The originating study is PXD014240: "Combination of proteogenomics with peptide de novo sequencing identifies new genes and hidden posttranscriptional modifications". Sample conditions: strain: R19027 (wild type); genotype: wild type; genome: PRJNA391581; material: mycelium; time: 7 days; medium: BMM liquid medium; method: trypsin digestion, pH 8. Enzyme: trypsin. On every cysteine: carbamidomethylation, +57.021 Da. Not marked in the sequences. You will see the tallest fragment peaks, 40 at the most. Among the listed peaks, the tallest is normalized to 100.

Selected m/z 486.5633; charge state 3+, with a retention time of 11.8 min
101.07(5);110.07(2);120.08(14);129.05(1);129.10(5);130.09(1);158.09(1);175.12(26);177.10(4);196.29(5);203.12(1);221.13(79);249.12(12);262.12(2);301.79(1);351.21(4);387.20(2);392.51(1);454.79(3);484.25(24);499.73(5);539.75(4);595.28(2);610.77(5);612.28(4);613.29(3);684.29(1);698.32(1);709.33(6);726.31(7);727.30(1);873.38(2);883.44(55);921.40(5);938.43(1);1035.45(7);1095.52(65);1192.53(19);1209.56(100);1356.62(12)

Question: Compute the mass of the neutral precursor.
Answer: Applying (m/z − 1.00728) × 3 yields 1456.668 Da.

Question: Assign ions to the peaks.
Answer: 175.12 y1 | 387.20 y3 | 484.25 y4 | 613.29 y5 | 883.44 y7 | 499.73 y8(2+) | 1095.52 y9 | 1209.56 y10 | 1356.62 y11 | 249.12 b2 | 158.09 y1-17 | 595.28 y5-18 | 539.75 y9-17(2+) | 1192.53 y10-17 | 221.13 a2 | 262.12 internal FN | 612.28 internal PDNRE | 709.33 internal PDNREP | 120.08 immonium F

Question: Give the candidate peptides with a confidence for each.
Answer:
1. TFNPDNREPPDR | 99%

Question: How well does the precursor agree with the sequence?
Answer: Compared with the calculated m/z (486.5638), the error amounts to -1.0 ppm.

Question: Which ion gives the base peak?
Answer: The peak at m/z 1209.56 comes from y10, that is, the last 10 residues (NPDNREPPDR), charge 1+.

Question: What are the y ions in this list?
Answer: y1, y3, y4, y5, y7, y8, y9, y10 and y11.